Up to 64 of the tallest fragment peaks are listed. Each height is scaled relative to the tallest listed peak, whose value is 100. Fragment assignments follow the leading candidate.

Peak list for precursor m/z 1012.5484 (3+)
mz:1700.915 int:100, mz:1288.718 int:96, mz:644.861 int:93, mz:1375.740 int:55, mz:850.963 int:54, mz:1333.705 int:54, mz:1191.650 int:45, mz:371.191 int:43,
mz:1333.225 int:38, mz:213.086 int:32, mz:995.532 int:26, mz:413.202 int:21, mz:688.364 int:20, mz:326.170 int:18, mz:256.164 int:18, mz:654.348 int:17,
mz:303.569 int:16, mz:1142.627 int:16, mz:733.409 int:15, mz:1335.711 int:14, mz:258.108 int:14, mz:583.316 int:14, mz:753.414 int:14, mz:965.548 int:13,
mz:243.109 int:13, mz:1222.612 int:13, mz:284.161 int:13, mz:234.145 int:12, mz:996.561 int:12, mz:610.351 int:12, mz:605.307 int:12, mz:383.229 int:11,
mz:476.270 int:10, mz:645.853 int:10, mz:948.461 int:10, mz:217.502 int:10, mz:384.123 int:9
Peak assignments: y(2) (234.145); y(4) (476.270); y(5) (605.307); y(6) (733.409); y(8) (995.532); y(10) (1191.650); y(11) (1288.718); y(11)^2 (644.861); y(12) (1375.740); y(12)^2 (688.364); y(15) (1700.915); y(15)^2 (850.963); y(25)^2 (1333.225); b(3) (256.164); b(4) (371.191); b(7) (654.348); b(8) (753.414); b(14) (1335.711); int DP (213.086); int GQG (243.109); int AAD (258.108); int PSV (284.161); int LPD (326.170); int PSVV (383.229); int PDIS (413.202); int PSVVNL (610.351)
Leading candidate: LAADPSVVNLGQGLPDISPPVYVKEELSK
How sure: probable
Runners-up: none
Modified residues: none
Elemental formula: C137H223N33O44
Error: +0.2 ppm
Matched intensity: 82%
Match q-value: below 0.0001
Stretches of unproven order: L1-A3, P5-V7, N9-L14, P15-I17, P20-V21, Y22-V23, E26-L27, S28-K29

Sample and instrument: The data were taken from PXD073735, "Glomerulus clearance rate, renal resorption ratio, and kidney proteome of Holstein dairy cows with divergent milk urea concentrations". Sample from Bos taurus. Sample details: strain: German Holstein; material: kidney cortex and medulla; medium: total mixed ration, 15% crude protein. Proteins were cut into peptides with trypsin. Data were collected on Q Exactive HF.